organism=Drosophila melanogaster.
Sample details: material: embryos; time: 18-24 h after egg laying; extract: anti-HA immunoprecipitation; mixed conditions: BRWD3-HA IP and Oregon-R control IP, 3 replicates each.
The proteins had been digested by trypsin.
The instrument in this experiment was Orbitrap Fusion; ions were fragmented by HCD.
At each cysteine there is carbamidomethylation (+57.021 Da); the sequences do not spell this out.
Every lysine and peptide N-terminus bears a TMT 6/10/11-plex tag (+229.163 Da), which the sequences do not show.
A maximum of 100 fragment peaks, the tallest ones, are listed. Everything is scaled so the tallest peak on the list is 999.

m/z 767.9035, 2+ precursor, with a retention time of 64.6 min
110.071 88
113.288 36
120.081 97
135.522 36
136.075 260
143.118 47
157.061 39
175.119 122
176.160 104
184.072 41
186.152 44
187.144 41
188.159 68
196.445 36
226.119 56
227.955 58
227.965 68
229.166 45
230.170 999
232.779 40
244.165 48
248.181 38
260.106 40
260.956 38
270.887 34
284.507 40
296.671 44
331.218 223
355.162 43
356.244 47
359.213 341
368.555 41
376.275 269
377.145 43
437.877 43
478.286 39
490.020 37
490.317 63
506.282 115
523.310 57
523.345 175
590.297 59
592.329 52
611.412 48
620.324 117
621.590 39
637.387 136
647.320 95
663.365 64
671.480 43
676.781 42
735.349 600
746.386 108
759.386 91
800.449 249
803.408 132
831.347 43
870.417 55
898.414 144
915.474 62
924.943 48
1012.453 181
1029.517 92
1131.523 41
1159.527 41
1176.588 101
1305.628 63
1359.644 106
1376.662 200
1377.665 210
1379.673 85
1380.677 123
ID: EFNDYNFK
Match probability: 99%
Precursor mass error: +3.6 ppm
Intensity explained: 59%
Backbone bonds with an ion: 7 of 7
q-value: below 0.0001
Precursor neutral mass: 1533.792 Da
Assignments: 376.28 (y1), 523.35 (y2), 637.39 (y3), 800.45 (y4), 915.47 (y5), 1029.52 (y6), 1176.59 (y7), 359.21 (b1), 506.28 (b2), 620.32 (b3), 735.35 (b4), 898.41 (b5), 1012.45 (b6), 1159.53 (b7), 331.22 (a1), 478.29 (a2), 592.33 (a3), 870.42 (a5), 1131.52 (a7), 759.39 (p-17(2+)), 377.15 (internal FND), 120.08 (immonium F), 136.08 (immonium Y), 230.17 (tag ion)